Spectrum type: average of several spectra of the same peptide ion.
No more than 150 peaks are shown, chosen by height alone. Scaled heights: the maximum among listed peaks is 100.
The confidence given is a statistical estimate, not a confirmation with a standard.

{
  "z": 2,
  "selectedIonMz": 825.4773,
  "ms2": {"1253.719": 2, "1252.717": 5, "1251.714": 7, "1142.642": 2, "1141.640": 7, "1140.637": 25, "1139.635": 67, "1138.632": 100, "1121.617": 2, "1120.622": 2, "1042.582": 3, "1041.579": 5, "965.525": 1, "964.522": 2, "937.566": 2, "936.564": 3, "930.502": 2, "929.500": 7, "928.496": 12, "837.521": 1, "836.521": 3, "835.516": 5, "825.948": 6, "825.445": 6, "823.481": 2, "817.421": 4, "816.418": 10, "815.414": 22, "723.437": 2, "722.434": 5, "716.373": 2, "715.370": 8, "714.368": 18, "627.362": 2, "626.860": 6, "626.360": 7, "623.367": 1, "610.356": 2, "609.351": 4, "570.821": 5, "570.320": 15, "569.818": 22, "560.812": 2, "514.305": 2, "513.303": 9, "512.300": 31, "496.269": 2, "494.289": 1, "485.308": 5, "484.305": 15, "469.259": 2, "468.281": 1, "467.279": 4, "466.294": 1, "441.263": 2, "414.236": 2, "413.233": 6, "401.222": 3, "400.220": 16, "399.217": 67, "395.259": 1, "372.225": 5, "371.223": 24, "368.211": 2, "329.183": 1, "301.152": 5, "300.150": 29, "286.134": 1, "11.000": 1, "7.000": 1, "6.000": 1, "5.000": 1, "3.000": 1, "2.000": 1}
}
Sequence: ALDVIPLLTPEVVDR, probability 99%
PTMs: none; Chemical formula: C75H128N18O23; Monoisotopic mass: 1648.9400 Da; Intensity explained: 93%; Bonds covered: 7 of 14
Peaks accounted for: b3 at 300.150 | b3 isotope at 301.152 | a4 at 371.223 | a4 isotope at 372.225 | b4 at 399.217 | b4 isotope at 400.220 | b4 2nd isotope at 401.222 | int(LDVI) at 441.263 | a5 at 484.305 | a5 isotope at 485.308 | b5-H2O at 494.289 | b5 at 512.300 | b5 isotope at 513.303 | b5 2nd isotope at 514.305 | y10-H2O++ at 560.812 | y10++ at 569.818 | y10++ isotope at 570.320 | y10++ 2nd isotope at 570.821 | b6 at 609.351 | b6 isotope at 610.356 | y11++ at 626.360 | y11++ isotope at 626.860 | y11++ 2nd isotope at 627.362 | y6 at 714.368 | y6 isotope at 715.370 | y6 2nd isotope at 716.373 | b7 at 722.434 | b7 isotope at 723.437 | y7 at 815.414 | y7 isotope at 816.418 | y7 2nd isotope at 817.421 | b8 at 835.516 | b8 isotope at 836.521 | b8 2nd isotope at 837.521 | y8 at 928.496 | y8 isotope at 929.500 | y8 2nd isotope at 930.502 | b9 at 936.564 | b9 isotope at 937.566 | y9 at 1041.579 | y9 isotope at 1042.582 | y10-H2O at 1120.622 | y10-H2O isotope at 1121.617 | y10 at 1138.632 | y10 isotope at 1139.635 | y10 2nd isotope at 1140.637 | y10 3rd isotope at 1141.640 | y11 at 1251.714 | y11 isotope at 1252.717 | y11 2nd isotope at 1253.719

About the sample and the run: organism=Zea mays. Fragmented using CID.